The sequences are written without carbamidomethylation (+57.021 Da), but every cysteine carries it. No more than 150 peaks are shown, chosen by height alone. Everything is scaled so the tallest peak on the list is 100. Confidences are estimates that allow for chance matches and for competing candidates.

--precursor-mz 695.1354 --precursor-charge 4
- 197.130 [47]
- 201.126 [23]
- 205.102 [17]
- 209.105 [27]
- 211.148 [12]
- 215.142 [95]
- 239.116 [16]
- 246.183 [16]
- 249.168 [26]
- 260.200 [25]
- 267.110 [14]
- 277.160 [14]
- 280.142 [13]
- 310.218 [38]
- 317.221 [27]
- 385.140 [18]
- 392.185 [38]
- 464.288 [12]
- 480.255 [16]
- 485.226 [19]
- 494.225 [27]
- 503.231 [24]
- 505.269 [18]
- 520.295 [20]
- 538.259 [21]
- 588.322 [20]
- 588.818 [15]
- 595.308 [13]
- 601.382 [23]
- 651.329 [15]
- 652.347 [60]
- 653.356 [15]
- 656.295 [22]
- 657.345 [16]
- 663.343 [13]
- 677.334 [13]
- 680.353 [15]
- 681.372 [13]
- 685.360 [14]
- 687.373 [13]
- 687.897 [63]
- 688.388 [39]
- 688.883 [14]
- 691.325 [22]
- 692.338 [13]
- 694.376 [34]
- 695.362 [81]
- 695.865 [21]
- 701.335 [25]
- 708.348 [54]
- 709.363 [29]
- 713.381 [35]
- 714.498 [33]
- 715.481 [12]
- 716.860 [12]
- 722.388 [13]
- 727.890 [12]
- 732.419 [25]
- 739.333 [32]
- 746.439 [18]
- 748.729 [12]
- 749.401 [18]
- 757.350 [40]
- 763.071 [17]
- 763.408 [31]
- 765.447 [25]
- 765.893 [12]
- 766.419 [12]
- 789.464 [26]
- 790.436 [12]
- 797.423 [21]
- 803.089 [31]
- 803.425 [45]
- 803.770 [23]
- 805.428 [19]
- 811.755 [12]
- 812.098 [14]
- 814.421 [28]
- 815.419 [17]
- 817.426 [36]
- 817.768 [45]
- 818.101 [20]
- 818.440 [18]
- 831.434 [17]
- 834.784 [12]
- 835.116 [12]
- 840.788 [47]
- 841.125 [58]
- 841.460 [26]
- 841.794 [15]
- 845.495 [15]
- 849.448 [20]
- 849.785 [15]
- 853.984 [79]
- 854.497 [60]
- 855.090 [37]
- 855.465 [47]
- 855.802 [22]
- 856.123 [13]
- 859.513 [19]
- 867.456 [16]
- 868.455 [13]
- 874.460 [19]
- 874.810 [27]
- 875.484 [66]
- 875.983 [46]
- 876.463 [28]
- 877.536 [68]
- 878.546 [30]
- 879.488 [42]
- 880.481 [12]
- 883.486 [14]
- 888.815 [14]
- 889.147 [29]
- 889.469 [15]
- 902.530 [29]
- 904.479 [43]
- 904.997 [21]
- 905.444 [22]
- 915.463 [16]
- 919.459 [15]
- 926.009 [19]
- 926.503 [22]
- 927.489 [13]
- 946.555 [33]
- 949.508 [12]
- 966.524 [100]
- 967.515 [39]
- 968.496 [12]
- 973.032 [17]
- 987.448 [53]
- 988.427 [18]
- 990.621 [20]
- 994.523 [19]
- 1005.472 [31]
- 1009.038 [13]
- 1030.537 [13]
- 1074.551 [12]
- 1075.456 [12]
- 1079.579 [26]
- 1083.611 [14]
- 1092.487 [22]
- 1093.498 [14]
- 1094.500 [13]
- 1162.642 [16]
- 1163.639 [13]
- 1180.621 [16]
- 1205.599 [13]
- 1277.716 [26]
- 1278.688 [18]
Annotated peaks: 246.183 [y2 +VK] | 317.221 [y3 +A] | 789.464 [y7] | 902.530 [y8 +I] | 520.295 [y9^2 +H] | 713.381 [y13^2] | 875.484 [y17^2] | 926.009 [y18^2 +T] | 994.523 [y19^2 +H] | 763.071 [y22^3 +DIA] | 817.426 [y23^3 +Y] | 888.815 [y25^3 +TL] | 215.142 [b2 +LT] | 790.436 [b7] | 927.489 [b8 +H] | 797.423 [b22^3] | 197.130 [b2-H2O] | 310.218 [b3-H2O] | 926.503 [p^3] | 763.408 [y22^3 iso1] | 817.768 [y23^3 iso1] | 818.101 [y23^3 iso2] | 818.440 [y23^3 iso3] | 875.983 [y17^2 iso1] | 889.147 [y25^3 iso1]
Rank 1: LTLYDIAHTPGVAADLSHIETK[Carbamyl]AAVK
Posterior probability: 55%
Could also be: LTLYDIAHTPGVAADLSHIETKAAVK[Carbamyl], probability 5%

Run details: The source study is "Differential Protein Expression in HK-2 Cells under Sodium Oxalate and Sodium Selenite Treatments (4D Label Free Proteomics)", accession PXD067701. Source organism: Homo sapiens. Conditions of this sample: strain: HK-2; material: cells. enzyme=trypsin. Fragmentation was carried out by HCD, with Q Exactive as the instrument.